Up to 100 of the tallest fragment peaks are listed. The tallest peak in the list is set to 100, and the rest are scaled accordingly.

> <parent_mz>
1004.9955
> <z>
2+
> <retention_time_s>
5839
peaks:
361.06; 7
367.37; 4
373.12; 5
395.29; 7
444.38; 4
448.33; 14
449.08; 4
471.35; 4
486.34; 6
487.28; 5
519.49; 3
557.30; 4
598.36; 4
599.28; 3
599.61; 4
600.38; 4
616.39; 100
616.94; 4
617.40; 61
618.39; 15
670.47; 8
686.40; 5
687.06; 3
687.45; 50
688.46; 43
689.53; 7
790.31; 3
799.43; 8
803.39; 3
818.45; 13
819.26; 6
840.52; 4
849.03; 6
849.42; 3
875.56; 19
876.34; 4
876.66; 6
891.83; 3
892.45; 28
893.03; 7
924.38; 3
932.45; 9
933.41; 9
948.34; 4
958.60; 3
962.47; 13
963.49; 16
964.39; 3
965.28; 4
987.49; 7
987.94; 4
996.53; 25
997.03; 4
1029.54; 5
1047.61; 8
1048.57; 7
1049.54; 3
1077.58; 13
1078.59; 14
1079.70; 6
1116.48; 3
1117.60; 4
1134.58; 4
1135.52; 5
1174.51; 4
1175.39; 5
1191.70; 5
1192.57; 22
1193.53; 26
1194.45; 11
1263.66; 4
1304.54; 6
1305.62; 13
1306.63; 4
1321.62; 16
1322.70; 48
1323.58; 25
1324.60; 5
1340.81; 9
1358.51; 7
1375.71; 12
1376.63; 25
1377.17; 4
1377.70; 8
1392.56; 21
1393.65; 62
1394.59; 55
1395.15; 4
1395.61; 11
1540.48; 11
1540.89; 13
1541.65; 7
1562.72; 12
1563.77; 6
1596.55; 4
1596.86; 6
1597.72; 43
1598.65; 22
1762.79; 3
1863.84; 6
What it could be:
#1 LLSVGFAEDDSGMAPASLTK [near certain, 99%]
Molecular formula: C87H141N21O31S; Precursor error: -2.9 ppm; Matched intensity: 47%; From protein: ABC transporter domain-containing protein (AB1Y20_005877, A0AB34J0P1); Position in protein: 512-531; Observed mass: 2007.976 Da
Fragment matches: b4-H2O+ (395.29), y4+ (448.33), y5+ (519.49), y6-H2O+ (598.36), y6+ (616.39), b7-H2O+ (670.47), y7+ (687.45), b8-H2O+ (799.43), y8+ (818.45), y8+ isotope (819.26), y9+ (875.56), b9+ (932.45), y10+ (962.47), b10-H2O+ (1029.54), b10+ (1047.61), y11+ (1077.58), b11-H2O+ (1116.48), b11+ (1134.58), b12+ (1191.70), y12+ (1192.57), b13-NH3+ (1305.62), b13-NH3+ isotope (1306.63), y13+ (1321.62), b13+ (1322.70), b13+ isotope (1323.58), b14-H2O+ or y14-NH3+ (1375.71), y14+ (1392.56), b14+ (1393.65), b14+ isotope (1394.59), y16+ (1596.86)

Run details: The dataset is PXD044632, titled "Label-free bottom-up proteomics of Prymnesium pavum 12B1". Species of origin: Prymnesium parvum. Recorded for this sample: strain: 12B1; material: lyophilized cell pellet; extract: tryptic peptides (urea/SDS lysate). The digest was prepared with trypsin. The spectra come from Orbitrap Fusion, and fragmentation was by CID. Low-resolution MS/MS; allow 0.5 m/z on fragment masses.